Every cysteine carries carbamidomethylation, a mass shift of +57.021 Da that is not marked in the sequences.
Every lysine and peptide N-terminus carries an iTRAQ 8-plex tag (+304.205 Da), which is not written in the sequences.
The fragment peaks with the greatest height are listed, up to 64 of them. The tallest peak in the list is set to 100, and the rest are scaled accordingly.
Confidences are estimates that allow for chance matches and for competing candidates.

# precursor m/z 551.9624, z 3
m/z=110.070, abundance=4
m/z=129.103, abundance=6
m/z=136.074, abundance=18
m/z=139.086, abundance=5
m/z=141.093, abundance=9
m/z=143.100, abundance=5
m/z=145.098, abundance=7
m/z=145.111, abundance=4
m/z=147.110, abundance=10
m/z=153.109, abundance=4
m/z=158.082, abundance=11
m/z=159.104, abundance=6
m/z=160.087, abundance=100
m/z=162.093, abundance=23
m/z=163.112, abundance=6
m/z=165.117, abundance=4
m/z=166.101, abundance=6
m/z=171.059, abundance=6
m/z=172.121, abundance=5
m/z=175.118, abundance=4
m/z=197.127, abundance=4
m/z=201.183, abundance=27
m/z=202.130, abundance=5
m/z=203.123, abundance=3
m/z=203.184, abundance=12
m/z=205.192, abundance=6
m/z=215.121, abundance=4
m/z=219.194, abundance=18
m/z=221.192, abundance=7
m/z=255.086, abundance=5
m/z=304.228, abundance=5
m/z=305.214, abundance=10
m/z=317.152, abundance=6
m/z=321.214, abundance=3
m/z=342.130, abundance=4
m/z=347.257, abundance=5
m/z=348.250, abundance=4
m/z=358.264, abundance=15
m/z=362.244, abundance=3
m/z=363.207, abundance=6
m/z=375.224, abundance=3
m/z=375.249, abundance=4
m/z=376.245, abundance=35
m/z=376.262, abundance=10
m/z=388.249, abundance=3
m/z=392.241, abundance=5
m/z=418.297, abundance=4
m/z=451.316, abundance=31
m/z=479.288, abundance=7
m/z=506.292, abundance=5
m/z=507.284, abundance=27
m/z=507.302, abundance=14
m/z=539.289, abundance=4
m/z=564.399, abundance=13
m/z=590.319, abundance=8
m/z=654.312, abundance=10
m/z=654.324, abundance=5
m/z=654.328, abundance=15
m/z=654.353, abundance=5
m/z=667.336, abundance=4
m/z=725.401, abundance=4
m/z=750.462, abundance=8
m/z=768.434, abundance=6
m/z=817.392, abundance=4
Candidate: AMM[+15.9949]YSGELK
Certainty: 95%
Modified residues: oxidation on M3 | Formula: C58[13C]14H120N16[15N]2O21S2 | Calculated mass: 1652.8727 Da | Precursor error: -4.4 ppm | Bonds covered: 7 of 8 | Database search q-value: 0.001 | Protein match: Inosine-5'-monophosphate dehydrogenase 2 (Impdh2, P24547) | Species: Mus musculus
What each peak is: immonium Y 136.074; a1 348.250; b1 376.245; y1 451.316; a2 479.288; b2 507.284; y2 564.399; b3 654.324; y4 750.462; b4 817.392

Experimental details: The sample is from Mus musculus. The sample: material: cultured fibroblast cells; time: 24 h treatment; medium: DMEM with 10% fetal bovine serum; mixed in run: normal NIH-3T3 and Ras-transformed NIH-3T3 cells treated with vehicle (DMSO), geldanamycin, PU-H71 or pochoxime A. The digesting enzyme was trypsin. Mass spectrometer: TripleTOF 5600.